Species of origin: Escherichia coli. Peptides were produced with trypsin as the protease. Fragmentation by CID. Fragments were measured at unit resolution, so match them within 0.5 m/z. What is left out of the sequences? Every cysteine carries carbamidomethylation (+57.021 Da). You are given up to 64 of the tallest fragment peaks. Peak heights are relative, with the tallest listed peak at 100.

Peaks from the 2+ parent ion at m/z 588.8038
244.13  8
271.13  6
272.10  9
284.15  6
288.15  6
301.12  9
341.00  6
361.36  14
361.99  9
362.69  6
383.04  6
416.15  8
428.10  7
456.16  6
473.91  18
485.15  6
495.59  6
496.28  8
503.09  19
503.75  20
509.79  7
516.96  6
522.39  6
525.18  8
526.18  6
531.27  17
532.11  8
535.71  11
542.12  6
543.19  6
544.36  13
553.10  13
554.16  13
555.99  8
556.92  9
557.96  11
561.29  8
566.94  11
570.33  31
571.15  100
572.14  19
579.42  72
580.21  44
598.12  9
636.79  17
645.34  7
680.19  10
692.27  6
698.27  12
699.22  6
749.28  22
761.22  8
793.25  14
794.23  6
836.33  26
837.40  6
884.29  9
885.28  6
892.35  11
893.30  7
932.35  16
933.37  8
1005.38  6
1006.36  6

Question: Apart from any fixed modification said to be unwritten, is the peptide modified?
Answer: No reportable modification.

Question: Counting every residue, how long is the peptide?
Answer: Length: 10 residues.

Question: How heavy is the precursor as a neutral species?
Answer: The expression (m/z − 1.00728) × 2 evaluates to 1175.593 Da.

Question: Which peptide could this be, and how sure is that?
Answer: DPQSGIYLQR 99%

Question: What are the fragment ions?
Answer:
ion	m/z
b3	341.00
y3	416.15
b4	428.10
b5	485.15
y9 2+	531.27
y4-H2O	561.29
b6	598.12
y5	692.27
y6	749.28
b7	761.22
y7	836.33
y7 iso1	837.40

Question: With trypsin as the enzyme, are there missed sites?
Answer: The peptide contains none.

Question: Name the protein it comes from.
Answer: Rhomboid protease GlpG (glpG, Q8X6Z6), residues 218 to 227.

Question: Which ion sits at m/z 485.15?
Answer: The ion observed at m/z 485.15 is b5. It represents the first 5 residues (DPQSG), charge 1+.